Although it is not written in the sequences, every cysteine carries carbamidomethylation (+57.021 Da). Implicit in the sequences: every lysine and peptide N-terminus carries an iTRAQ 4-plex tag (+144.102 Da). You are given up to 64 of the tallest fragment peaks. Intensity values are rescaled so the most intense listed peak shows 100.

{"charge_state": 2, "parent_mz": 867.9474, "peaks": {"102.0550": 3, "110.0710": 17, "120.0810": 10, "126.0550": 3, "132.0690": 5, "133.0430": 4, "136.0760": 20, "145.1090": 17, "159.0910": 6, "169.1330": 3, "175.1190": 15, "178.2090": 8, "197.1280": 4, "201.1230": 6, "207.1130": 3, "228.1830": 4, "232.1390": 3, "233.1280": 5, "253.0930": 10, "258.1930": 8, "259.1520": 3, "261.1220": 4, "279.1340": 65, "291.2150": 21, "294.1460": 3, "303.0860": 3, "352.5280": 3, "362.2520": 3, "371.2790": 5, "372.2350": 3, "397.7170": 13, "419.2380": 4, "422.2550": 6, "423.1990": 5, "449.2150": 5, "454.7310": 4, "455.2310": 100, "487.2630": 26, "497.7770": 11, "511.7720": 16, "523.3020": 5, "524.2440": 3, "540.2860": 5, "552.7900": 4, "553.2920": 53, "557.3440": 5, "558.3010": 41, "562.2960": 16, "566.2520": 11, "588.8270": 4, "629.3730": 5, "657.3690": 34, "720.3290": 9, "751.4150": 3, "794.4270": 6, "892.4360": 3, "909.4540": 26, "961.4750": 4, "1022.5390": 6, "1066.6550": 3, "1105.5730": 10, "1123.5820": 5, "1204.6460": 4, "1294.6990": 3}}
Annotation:
  110.07 imm. H
  136.08 imm. Y
  145.11 cleaved tag
  201.12 internal TV
  253.09 internal HD
  259.15 b1
  261.12 y2-H2O
  279.13 y2
  372.24 b2
  423.20 internal DAVH
  455.23 b7^2+
  487.26 b3
  511.77 b8^2+
  540.29 b4-H2O
  553.29 b9-H2O^2+
  558.30 b4
  562.30 b9^2+
  629.37 a5
  657.37 b5
  794.43 b6
  892.44 b7-NH3
  909.45 b7
  1022.54 b8
  1105.57 b9-H2O
  1123.58 b9
  1204.65 b10-H2O
Ranked matches:
1. NLDAVHDITVAYPY: 0.99
Share of listed intensity explained: 70%

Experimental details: Origin (species): Mus musculus. Conditions of this sample: material: sperm; itraq mix: Cmtm4 knockout and wild type. Digest: trypsin. Recorded on Q Exactive.